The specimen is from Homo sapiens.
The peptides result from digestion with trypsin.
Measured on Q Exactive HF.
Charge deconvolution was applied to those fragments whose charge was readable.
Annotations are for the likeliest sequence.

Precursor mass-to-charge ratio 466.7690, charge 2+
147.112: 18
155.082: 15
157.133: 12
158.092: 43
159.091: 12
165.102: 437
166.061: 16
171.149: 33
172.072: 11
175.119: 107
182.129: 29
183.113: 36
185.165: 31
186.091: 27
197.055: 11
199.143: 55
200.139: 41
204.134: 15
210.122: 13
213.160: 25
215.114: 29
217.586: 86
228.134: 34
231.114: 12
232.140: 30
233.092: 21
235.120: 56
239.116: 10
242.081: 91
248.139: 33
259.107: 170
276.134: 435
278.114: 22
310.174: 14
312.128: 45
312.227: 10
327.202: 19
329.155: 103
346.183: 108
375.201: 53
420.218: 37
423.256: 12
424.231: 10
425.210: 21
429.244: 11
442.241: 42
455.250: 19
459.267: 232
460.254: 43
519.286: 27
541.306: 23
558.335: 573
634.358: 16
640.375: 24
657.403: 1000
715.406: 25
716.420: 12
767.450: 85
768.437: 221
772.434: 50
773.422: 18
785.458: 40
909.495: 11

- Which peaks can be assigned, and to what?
  175.12 y1 +R, 232.14 y2 +G, 346.18 y3 +N, 459.27 y4 +I, 558.34 y5 +V, 657.40 y6 +V, 785.46 y7 +Q, 276.13 b2 +FQ, 375.20 b3 +V, 158.09 y1-NH3, 215.11 y2-NH3, 329.16 y3-NH3, 442.24 y4-NH3, 541.31 y5-NH3, 640.38 y6-NH3, 768.44 y7-NH3, 259.11 b2-NH3, 248.14 a2, 171.15 VV-CO internal, 172.07 NG internal, 185.17 VI-CO internal, 199.14 VV internal, 200.14 QV-CO internal, 213.16 VI internal, 228.13 QV internal, 312.23 VVI internal, 327.20 QVV internal

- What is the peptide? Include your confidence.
  FQVVINGR
Assignment confidence: 0.99

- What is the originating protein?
  Double-stranded RNA-specific adenosine deaminase (ADAR, P55265), residues 537 to 544.